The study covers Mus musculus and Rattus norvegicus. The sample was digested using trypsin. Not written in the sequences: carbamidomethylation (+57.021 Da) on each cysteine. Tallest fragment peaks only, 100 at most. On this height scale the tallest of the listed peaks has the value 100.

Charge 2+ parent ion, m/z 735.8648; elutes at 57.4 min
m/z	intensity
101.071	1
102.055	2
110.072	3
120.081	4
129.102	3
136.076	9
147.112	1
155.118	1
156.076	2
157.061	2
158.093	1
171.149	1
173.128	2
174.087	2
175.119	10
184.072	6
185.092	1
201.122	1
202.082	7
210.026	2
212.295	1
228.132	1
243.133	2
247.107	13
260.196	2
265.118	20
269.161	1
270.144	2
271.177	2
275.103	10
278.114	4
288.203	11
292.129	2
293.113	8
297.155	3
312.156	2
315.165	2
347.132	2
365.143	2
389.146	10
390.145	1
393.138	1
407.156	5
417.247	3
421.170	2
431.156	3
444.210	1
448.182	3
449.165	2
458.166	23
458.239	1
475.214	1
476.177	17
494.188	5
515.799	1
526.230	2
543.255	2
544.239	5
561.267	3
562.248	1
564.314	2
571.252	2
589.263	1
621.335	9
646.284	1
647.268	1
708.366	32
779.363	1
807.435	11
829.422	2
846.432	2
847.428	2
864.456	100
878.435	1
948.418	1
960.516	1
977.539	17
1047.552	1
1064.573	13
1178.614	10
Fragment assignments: 864.456 y8 | 708.366 y6 | 265.118 a2 | 977.539 y9 | 476.177 b4-18 | 1064.573 y10 | 807.435 y7 | 288.203 y2 | 389.146 b3-18 | 275.103 b2-18 | 1178.614 y11 | 175.119 y1 | 621.335 y5 | 136.076 imm Y | 293.113 b2 | 202.082 int(NS) | 184.072 int(NS-18) | 494.188 b4 | 407.156 b3 | 278.114 int(YN) | 120.081 imm F | 417.247 y3 | 297.155 int(NSI-18) | 102.055 a1 | 347.132 int(YNS-18) | 315.165 int(NSI) | 421.170 int(SGFE) | 174.087 int(NS-28) | 173.128 int(SI-28) | 847.428 y8-17 | 564.314 y4 | 365.143 int(YNS) | 292.129 int(SGF) | 243.133 int(EI) | 271.177 y2-17 | 646.284 b6-18 | 647.268 b6-17 | 960.516 y9-17 | 158.093 y1-17 | 1047.552 y10-17 | 589.263 b5-18 | 201.122 int(SI)
Proposed sequence: EYNSIGVSGFEIR (confident, 99%)
Modified residues: none
Elemental formula: C65H99N17O22
Theoretical neutral mass: 1469.7151 Da
Precursor error: -0.0 ppm
Share of listed intensity explained: 78%
Bond coverage: 11 of 12
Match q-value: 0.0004
Order taken from the database: E1-Y2